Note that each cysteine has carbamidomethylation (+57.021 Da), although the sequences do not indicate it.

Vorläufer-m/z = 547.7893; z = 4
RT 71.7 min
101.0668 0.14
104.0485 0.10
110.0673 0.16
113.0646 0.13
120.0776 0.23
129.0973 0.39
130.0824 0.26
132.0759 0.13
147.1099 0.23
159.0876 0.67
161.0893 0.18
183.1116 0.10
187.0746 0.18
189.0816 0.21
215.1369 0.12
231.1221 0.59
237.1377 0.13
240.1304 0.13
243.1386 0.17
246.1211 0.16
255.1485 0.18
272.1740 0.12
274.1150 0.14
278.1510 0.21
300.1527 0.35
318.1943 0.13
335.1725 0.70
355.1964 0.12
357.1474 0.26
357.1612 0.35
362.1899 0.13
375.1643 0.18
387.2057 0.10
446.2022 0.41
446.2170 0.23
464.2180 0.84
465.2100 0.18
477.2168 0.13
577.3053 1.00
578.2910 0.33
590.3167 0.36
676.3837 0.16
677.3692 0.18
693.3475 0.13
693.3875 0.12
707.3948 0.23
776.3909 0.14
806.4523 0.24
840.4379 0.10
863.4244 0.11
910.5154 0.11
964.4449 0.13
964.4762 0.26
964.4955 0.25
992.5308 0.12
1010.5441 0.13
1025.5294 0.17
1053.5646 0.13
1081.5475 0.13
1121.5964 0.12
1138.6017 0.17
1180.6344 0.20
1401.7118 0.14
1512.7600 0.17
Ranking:
1. TSWLDNKHVVFGQVIEGMK	very strong, 99%
PTMs: none | Chemical formula: C99H154N26O28S | Calculated monoisotopic mass: 2187.1147 Da | Explained intensity: 34% | Observed mass: 2187.128 Da | Order not fixed by the main ion series: T1-W3, L4-V9, F11-Q13
Peak annotations:
y1	147.1099
a2	161.0893
y2	278.1510
y3	335.1725
b3-H2O	357.1612
b3	375.1643
internal SWL	387.2057
y4-H2O	446.2022
y4	464.2180
y5	577.3053
b8-H2O	964.4762
b9	1081.5475
b10	1180.6344
b13	1512.7600

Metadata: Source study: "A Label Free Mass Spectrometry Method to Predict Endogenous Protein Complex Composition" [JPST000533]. Organism: Arabidopsis thaliana. Enzymatic digestion was performed using trypsin.